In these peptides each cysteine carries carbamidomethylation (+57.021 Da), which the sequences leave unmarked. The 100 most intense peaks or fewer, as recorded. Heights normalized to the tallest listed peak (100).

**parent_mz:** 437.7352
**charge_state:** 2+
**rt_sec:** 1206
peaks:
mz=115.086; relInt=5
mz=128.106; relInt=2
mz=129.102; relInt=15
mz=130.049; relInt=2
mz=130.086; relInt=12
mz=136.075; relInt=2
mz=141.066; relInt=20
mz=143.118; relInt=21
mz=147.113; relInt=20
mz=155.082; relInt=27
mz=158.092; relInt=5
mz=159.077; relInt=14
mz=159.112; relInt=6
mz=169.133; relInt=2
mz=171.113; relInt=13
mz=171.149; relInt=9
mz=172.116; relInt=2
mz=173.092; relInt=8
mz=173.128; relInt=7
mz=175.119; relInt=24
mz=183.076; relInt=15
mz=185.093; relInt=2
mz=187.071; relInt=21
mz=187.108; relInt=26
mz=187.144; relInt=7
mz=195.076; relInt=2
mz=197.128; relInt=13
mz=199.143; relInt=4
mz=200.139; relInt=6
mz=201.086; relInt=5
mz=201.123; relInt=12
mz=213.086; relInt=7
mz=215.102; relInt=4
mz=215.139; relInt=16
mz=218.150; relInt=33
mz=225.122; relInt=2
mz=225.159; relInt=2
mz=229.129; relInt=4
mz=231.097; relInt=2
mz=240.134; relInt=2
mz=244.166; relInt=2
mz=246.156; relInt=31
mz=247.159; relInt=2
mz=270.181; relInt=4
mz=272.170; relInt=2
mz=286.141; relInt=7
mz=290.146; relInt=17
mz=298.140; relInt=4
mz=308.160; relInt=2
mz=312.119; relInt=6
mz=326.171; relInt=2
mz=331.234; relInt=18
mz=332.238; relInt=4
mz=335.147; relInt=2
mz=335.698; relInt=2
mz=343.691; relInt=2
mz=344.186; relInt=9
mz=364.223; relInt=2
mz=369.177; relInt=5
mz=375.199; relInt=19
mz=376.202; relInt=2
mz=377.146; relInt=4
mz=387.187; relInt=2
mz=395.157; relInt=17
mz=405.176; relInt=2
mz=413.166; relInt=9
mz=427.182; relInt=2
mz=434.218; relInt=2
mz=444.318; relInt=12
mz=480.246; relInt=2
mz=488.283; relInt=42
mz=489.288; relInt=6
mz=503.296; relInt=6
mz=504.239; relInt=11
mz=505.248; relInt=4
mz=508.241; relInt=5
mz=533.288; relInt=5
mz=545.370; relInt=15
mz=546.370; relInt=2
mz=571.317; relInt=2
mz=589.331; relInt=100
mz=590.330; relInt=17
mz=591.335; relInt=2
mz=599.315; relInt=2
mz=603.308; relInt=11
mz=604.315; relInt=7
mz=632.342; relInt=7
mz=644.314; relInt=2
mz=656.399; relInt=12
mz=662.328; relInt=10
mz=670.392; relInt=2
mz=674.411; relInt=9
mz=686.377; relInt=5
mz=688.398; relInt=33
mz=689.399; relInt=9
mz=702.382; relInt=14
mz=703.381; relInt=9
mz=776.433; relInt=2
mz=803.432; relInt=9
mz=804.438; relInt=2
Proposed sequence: ADVTLEAR
Conf.: 0.99
PTMs: none
Formula: C36H63N11O14
Calculated mass: 873.4556 Da
Mass error: +0.3 ppm
Share of listed intensity explained: 38%
Taxon: Canis lupus
Measured neutral mass: 873.456 Da
Stretches of unproven order: none
Ion assignments: 589.331 [y_5], 488.283 [y_4], 688.398 [y_6], 246.156 [y_2], 175.119 [y_1], 187.071 [b_2], 375.199 [y_3], 590.330 [y_5 isotope], 159.077 [a_2], 803.432 [y_7], 689.399 [y_6 isotope], 286.141 [b_3], 489.288 [y_4 isotope], 158.092 [y_1-NH3], 369.177 [b_4-H2O], 229.129 [y_2-NH3], 591.335 [y_5 2nd isotope], 670.392 [y_6-H2O], 335.698 [y_6-H2O++], 571.317 [y_5-H2O], 387.187 [b_4], 247.159 [y_2 isotope], 376.202 [y_3 isotope], 804.438 [y_7 isotope]
Probable second peptide in the scan: EAETLIAK, charge 2, m/z 437.75; its peaks: 147.113 [y_1], 201.086 [b_2], 218.150 [y_2], 331.234 [y_3], 444.318 [y_4], 545.370 [y_5], 674.411 [y_6]

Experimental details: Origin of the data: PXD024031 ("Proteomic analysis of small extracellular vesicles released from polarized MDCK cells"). Material from Canis lupus familiaris was analysed. Sample conditions: strain: MDCK; material: small extracellular vesicles (100,000 g pellet) from conditioned medium; medium: culture medium without fetal bovine serum. Digested with trypsin. For these measurements the instrument was Q Exactive.